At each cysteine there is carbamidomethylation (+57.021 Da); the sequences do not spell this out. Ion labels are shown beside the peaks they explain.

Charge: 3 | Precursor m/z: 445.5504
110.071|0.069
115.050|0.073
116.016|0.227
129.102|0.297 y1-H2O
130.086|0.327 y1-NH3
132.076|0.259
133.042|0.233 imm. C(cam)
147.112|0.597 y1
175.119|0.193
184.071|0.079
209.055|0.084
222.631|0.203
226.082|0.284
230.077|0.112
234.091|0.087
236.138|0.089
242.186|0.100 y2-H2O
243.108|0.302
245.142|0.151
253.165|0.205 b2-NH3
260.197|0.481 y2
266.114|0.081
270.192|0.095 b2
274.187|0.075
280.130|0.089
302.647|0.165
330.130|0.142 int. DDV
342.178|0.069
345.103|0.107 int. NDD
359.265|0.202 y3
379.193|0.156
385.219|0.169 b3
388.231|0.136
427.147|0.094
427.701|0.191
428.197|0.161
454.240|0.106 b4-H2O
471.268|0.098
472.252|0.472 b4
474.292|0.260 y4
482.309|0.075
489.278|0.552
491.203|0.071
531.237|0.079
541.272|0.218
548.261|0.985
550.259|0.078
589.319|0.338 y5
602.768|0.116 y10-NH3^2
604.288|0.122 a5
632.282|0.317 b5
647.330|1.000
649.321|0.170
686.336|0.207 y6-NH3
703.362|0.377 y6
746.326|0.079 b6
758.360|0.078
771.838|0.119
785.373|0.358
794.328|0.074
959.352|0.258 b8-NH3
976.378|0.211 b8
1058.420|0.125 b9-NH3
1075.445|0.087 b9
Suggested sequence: IRDSCNDDVLK, probability 99%
Mods: only the fixed ones
Matched intensity: 45%
Bonds covered: 9 of 10
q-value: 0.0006
Stretches of unproven order: I1-R2

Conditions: The sample derives from Lepeophtheirus salmonis. Conditions of this sample: material: cement (egg string material); time: adult female; extract: SDS-PAGE gel band at 100 kDa. The protein sample was treated with trypsin for digestion. Fragment spectra were generated by HCD and measured on Orbitrap Eclipse.